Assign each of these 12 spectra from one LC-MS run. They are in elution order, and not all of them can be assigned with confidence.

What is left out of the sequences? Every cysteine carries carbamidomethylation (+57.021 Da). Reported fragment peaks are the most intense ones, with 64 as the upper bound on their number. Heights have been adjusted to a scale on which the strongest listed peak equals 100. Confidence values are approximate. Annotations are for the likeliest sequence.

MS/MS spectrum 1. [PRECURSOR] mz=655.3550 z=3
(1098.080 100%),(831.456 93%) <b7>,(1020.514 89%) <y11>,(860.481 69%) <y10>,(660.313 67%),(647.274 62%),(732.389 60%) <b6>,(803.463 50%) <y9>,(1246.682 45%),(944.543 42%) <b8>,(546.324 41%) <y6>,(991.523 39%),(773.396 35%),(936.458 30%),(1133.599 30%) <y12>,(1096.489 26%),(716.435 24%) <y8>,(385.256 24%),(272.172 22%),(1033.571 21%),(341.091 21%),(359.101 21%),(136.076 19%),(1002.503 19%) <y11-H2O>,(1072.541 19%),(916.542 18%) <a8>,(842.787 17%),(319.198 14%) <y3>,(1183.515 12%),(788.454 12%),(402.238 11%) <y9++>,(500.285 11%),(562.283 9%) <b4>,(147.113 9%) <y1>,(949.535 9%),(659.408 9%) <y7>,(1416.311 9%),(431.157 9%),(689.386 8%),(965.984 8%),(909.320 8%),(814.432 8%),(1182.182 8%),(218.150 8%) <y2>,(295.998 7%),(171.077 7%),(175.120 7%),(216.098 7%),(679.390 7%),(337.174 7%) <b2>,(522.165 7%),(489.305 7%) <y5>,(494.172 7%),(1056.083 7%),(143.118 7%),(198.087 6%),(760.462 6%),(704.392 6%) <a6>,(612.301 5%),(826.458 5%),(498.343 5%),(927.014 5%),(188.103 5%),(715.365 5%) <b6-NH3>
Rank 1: (carb)-HRPQVAVICGSGLGGLTAK
Confidence: 0.75
Alternative assignments: something unlisted, 0.25

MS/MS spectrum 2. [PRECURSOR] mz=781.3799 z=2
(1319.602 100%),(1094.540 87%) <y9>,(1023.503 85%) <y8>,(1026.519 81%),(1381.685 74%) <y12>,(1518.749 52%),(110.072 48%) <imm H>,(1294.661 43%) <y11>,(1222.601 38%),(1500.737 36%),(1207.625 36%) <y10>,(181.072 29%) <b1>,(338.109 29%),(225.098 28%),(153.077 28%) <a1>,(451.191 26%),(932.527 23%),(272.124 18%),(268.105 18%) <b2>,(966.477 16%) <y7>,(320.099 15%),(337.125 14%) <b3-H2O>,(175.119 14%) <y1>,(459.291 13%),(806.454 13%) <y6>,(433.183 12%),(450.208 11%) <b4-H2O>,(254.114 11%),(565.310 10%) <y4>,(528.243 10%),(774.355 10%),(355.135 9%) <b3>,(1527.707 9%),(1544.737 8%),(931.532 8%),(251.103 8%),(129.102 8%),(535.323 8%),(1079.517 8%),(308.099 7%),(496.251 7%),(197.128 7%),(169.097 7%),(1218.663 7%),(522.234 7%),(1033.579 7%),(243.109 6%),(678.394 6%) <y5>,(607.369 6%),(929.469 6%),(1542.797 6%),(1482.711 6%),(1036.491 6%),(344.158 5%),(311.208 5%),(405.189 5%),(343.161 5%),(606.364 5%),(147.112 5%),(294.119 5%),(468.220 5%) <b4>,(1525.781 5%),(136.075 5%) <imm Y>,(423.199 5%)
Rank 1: (carb)-HSSLAGCQIINYR
Confidence: 0.90
Alternative assignments: n/a

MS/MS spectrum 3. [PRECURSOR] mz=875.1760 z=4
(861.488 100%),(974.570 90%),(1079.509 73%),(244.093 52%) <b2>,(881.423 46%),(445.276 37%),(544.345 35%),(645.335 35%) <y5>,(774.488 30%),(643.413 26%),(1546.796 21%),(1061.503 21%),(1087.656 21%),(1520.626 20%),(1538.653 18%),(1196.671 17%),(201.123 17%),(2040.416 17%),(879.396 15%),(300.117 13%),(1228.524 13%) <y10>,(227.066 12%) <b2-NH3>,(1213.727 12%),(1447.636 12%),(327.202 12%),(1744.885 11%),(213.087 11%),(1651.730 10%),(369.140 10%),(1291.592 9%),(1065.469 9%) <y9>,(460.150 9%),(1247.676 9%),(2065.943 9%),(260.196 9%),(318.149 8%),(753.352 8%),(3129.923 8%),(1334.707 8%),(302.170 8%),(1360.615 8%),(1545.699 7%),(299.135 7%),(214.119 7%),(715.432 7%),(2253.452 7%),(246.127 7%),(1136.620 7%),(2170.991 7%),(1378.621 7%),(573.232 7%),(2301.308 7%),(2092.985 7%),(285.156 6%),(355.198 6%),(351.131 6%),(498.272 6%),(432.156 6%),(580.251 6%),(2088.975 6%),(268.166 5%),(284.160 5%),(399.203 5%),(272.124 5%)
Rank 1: DQIPSPGLMVFPKPPTALDYTYSMSDPHTYK at M+1
Confidence: 0.60
Alternative assignments: something unlisted, 0.40

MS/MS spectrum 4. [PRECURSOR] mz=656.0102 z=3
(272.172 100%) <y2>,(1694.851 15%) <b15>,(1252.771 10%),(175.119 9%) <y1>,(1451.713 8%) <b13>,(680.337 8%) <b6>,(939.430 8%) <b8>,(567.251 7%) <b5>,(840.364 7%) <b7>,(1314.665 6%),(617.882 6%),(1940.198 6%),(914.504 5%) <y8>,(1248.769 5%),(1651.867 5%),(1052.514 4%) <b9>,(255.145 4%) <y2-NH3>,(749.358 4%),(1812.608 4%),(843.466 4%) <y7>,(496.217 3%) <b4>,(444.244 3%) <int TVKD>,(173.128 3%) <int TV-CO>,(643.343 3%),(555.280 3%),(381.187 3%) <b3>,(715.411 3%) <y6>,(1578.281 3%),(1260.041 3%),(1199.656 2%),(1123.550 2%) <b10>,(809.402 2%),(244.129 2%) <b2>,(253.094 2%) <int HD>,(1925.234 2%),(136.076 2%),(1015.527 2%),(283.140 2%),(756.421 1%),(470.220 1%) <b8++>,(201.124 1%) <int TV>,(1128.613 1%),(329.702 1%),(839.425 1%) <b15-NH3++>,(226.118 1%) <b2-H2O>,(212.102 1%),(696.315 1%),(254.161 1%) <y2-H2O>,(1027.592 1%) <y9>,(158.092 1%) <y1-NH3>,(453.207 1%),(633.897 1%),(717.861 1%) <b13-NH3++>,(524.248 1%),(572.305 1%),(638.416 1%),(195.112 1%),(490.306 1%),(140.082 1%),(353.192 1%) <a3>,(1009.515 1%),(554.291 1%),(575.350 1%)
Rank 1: (carb)-SLHDALCVLAQTVKDPR
Confidence: 0.85
Alternative assignments: something unlisted, 0.15

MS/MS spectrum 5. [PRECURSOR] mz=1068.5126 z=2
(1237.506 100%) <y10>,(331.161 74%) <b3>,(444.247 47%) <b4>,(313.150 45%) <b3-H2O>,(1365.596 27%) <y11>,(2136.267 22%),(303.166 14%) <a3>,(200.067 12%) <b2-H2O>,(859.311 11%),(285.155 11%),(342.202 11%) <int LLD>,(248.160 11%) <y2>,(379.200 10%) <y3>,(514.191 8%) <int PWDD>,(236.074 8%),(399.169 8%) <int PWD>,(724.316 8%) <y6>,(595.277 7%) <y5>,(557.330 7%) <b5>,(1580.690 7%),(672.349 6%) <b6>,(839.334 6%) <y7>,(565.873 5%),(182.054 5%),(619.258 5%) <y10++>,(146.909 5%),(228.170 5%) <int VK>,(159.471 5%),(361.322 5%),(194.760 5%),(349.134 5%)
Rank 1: (carb)-SSILLDVKPWDDETDMTK
Confidence: 0.90
Alternative assignments: n/a

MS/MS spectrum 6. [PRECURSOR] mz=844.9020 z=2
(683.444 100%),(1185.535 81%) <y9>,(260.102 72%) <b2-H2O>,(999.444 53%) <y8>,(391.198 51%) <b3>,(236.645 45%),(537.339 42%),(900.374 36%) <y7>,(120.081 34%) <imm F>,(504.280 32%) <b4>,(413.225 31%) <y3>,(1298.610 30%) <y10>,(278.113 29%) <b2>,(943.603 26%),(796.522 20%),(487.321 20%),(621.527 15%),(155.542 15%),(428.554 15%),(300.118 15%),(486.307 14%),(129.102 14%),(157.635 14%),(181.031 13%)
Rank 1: (carb)-SFLIWVNEEDHTR
Confidence: 0.85
Alternative assignments: something unlisted, 0.15

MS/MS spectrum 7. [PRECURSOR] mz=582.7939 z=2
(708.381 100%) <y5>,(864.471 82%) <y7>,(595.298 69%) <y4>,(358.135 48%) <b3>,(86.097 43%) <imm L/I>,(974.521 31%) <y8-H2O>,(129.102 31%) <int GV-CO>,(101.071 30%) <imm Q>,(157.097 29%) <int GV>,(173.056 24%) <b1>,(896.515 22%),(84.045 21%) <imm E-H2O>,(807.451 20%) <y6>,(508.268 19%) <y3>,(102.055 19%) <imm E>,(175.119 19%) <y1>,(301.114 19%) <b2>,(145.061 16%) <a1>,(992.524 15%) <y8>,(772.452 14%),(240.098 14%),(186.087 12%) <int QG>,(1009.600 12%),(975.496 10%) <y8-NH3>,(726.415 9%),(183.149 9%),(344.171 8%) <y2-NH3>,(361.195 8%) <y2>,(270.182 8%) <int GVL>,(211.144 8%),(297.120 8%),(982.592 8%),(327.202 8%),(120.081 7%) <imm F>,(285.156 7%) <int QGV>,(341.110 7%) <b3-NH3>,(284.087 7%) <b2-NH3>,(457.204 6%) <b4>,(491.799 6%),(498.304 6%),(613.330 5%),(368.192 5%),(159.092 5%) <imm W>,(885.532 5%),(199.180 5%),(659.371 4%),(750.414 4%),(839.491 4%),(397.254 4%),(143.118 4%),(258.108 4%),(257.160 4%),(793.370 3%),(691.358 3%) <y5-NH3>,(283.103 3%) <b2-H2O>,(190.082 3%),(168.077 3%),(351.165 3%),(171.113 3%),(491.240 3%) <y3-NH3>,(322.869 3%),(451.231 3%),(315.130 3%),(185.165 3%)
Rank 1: (carb)-EQGVLSFWR
Confidence: 0.90
Alternative assignments: n/a

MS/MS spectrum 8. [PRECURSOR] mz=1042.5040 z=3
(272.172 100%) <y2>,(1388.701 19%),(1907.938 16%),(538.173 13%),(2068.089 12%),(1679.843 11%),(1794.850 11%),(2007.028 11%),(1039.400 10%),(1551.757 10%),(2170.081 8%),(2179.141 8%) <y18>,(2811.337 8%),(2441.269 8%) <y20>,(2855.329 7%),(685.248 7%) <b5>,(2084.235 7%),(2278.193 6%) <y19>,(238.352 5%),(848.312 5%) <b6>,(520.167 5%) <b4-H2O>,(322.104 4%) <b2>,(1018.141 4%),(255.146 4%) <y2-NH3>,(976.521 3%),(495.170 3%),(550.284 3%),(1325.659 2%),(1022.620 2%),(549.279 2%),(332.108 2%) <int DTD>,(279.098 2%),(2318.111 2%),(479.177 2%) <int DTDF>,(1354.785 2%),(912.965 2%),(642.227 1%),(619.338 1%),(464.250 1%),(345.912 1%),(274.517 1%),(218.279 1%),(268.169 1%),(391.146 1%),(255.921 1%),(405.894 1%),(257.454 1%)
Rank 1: (carb)-YDTDFYVLDKYPLAVRPFYTMPDPR
Confidence: 0.40
Alternative assignments: something unlisted, 0.60

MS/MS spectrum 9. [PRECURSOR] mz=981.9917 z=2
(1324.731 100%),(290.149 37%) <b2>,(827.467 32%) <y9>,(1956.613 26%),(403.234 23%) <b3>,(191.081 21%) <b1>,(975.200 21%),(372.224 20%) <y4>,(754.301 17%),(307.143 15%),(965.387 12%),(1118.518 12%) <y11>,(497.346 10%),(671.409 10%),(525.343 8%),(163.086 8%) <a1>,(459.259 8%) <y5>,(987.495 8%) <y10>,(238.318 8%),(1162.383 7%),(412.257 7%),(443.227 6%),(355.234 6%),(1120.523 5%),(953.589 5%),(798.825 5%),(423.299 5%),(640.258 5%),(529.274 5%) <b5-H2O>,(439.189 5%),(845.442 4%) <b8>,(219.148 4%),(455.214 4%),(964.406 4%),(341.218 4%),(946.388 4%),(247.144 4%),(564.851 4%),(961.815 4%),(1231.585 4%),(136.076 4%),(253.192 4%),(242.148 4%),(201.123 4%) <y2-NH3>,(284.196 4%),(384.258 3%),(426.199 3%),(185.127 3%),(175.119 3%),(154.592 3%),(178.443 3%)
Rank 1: (carb)-FVLSGANIMCPGLTSPGAK
Confidence: 0.40
Alternative assignments: something unlisted, 0.60

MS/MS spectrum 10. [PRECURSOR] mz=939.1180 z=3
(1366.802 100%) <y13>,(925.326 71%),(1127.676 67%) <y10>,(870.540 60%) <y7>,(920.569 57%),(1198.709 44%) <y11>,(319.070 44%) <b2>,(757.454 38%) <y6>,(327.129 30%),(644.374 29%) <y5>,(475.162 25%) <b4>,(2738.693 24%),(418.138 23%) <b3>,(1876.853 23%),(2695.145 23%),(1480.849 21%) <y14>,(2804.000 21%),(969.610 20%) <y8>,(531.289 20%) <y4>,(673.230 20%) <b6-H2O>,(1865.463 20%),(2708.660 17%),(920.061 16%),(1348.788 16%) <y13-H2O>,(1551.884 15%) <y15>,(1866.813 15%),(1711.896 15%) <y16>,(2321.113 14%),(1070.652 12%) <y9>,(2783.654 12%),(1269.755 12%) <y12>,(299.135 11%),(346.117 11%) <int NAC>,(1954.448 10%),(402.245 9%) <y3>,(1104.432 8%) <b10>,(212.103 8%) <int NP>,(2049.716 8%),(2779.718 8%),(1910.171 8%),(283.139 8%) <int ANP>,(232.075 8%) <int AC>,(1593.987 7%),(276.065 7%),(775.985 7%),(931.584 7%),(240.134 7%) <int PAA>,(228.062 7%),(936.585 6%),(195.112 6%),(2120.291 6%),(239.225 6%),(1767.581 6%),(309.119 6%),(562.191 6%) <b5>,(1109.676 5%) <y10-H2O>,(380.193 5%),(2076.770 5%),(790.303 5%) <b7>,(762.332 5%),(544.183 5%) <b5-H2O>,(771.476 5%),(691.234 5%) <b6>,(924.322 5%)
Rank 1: (carb)-DCVGSEVENACANPAAGTVILLENLR
Confidence: 0.90
Alternative assignments: n/a

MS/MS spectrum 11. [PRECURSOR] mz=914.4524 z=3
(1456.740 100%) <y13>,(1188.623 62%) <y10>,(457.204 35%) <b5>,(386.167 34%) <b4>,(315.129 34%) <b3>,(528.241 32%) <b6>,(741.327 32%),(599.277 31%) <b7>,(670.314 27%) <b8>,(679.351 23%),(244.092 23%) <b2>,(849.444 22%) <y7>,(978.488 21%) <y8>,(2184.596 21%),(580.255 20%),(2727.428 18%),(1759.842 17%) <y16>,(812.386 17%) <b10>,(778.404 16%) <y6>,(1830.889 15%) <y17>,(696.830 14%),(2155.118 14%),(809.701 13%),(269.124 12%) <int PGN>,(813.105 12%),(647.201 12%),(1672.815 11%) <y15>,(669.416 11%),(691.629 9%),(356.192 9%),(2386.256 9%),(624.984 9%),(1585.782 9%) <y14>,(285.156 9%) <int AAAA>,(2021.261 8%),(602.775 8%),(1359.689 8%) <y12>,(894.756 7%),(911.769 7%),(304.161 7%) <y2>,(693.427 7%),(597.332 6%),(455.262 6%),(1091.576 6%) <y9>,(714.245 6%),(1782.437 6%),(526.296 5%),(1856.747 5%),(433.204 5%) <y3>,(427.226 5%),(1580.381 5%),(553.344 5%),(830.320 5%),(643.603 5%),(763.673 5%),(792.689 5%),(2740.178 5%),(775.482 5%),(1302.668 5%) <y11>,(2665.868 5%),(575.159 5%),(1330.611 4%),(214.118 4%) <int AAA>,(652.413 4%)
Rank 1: (carb)-EAAAAAAAAAVASSEPGNPLEAVVFEER
Confidence: 0.90
Alternative assignments: n/a

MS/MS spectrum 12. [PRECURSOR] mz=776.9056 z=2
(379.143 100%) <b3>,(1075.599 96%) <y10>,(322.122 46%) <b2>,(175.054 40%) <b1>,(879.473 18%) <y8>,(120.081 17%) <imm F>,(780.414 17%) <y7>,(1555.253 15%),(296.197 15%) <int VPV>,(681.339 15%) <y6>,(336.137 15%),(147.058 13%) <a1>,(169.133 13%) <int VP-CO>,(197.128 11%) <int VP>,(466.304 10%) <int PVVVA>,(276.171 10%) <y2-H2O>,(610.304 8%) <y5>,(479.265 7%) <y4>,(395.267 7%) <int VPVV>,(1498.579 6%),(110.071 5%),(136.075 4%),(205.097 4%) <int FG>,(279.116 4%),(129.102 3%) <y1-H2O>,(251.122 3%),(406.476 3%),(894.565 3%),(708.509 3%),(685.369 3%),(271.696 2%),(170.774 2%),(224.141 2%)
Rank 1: (carb)-MFGVPVVVAMNAFK
Confidence: 0.90
Alternative assignments: n/a

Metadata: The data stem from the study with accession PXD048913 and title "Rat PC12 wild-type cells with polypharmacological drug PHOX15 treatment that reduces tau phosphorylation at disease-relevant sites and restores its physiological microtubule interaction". Sample species: Rattus norvegicus. The study tests whether the 2-phenyloxazole compound PHOX15, which inhibits tau aggregation and the tau kinases GSK3β and Cdk5, changes protein levels and phosphorylation in neuronal cells. Neuronally differentiated rat PC12 cells were treated with PHOX15 or DMSO carrier and analysed by label-free proteomics and TiO2-enriched phosphoproteomics. The protease here was trypsin. Spectrometer: Q Exactive.